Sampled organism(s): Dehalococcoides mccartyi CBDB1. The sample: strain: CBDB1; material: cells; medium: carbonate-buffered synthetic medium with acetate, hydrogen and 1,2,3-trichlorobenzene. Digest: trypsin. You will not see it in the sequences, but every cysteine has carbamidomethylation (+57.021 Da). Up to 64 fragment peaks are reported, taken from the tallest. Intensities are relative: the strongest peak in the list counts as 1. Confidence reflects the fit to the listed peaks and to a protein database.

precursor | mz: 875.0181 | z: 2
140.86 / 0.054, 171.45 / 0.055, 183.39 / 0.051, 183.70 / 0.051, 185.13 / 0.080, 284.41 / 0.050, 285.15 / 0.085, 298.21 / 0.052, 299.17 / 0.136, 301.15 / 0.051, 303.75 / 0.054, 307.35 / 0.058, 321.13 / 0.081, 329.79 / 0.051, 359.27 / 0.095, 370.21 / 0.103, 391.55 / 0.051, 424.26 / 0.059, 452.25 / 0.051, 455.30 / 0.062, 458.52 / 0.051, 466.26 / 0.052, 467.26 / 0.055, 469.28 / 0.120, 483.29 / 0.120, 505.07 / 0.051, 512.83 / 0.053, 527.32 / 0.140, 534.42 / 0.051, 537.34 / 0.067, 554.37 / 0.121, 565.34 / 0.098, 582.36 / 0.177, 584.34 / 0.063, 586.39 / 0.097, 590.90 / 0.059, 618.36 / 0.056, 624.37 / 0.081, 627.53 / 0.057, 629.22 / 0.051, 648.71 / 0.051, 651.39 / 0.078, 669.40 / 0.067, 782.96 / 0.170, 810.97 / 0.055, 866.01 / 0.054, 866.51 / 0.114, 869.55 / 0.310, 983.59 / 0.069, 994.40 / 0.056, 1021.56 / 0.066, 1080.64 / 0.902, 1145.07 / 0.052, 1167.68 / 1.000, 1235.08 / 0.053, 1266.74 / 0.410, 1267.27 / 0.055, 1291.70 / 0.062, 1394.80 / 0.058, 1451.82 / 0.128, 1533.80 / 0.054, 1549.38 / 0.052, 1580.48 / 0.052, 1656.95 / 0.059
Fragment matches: 359.27: y3, 586.39: y6, 869.55: y9, 983.59: y10, 1080.64: y11, 1167.68: y12, 584.34: y12(2+), 1266.74: y13, 1394.80: y14, 1451.82: y15, 782.96: y16(2+), 185.13: b2, 298.21: b3, 483.29: b5, 582.36: b6, 669.40: b7, 1291.70: b14, 466.26: b5-17, 565.34: b6-17, 651.39: b7-18, 455.30: a5, 554.37: a6, 866.01: prec-18(2+), 285.15: int. GQV, 299.17: int. IGQ, 370.21: int. AIGQ
Proposed peptide: LAIGQVSPNPSVGAVIVK
Posterior probability: 0.99
PTMs: none
Formula: C79H137N21O23
Intensity explained: 67%
Protein match: Riboflavin biosynthesis protein RibD (ribD, A0A916NVJ8)
Position in protein: 13-30
Taxon: Dehalococcoides mccartyi